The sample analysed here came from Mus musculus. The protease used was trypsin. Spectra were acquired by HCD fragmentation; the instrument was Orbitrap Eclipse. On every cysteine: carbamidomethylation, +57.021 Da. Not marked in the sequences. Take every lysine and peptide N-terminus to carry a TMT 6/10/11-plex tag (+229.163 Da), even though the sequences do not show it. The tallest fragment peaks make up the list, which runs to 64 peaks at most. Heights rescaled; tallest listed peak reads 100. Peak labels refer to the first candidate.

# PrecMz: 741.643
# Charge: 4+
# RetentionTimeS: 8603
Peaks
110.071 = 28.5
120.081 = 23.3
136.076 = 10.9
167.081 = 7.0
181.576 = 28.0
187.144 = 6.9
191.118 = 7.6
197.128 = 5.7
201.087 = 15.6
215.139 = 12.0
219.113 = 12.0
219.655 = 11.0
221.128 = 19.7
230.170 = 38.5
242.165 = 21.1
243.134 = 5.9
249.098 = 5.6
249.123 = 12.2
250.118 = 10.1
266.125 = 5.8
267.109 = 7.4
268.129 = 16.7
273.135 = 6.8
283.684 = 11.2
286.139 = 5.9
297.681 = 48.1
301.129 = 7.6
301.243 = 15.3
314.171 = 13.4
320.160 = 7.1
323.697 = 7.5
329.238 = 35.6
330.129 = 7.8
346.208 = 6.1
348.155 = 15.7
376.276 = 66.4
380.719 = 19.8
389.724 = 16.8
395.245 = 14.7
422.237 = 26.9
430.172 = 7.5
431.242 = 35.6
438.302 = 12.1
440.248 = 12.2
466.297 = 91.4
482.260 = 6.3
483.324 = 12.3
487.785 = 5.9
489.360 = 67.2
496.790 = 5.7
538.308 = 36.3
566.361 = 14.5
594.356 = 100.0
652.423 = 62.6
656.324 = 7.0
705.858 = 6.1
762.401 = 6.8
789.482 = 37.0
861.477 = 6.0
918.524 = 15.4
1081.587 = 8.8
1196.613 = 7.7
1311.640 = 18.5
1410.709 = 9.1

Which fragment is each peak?
594.356	b3
466.297	b2
489.360	y2
376.276	y1
652.423	y3
297.681	b3²⁺
230.170	intact tag
789.482	y4
538.308	b8-H2O²⁺
329.238	b1
431.242	b6-H2O²⁺
110.071	Imm-H
120.081	Imm-F
380.719	b5-H2O²⁺
221.128	internal TF-CO
1311.640	y8
389.724	b5²⁺
268.129	internal PST-H2O
348.155	internal FAE
201.087	internal AE
918.524	y5
301.243	a1
395.245	y4²⁺
566.361	a3
314.171	internal AEL
440.248	b6²⁺
249.123	internal TF
438.302	a2
219.113	internal FA
215.139	internal TL
136.076	Imm-Y
1410.709	y9
1081.587	y6
330.129	internal VDD
1196.613	y7
301.129	internal HY
191.118	internal FA-CO
430.172	internal YEH
267.109	internal EH
320.160	internal TFA
656.324	y8²⁺
187.144	internal TL-CO
273.135	internal HY-CO
762.401	y10²⁺
346.208	b4²⁺
705.858	y9²⁺
861.477	b6-H2O
487.785	b7-H2O²⁺
243.134	internal EL
286.139	internal PST
266.125	internal HQ
197.128	internal TL-H2O
496.790	b7²⁺
249.098	internal EH-H2O

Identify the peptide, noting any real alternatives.
VHQPSTLTFAELVDDYEHYIK
Posterior probability: 99%

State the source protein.
Probable ATP-dependent RNA helicase DDX20 (Ddx20, Q9JJY4), residues 584 to 604.